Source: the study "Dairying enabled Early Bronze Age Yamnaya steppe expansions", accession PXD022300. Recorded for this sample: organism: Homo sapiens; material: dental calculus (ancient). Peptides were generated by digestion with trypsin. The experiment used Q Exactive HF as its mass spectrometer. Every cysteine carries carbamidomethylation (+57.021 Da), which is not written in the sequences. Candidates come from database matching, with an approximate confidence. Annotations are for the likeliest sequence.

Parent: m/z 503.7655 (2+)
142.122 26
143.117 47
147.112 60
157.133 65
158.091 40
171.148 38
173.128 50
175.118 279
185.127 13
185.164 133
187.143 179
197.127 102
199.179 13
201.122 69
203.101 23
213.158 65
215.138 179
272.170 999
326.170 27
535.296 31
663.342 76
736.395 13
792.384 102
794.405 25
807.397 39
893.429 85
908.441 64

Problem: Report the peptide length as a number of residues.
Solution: Number of residues: 8.

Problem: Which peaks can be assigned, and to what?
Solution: y1-NH3 (158.091), y1 (175.118), a2 (187.143), b2-H2O (197.127), b2 (215.138), y2 (272.170), b3-H2O (326.170), y5 (663.342), y6 (792.384), y7 (893.429)

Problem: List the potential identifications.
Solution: ITEYLN[Deamidated]PR
Match confidence: almost certain
Close rivals: -

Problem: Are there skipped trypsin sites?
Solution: No missed sites.

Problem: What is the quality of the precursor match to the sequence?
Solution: That is an error of +3.3 ppm, since the calculated m/z is 503.7638.

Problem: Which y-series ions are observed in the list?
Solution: y1, y2, y5, y6 and y7.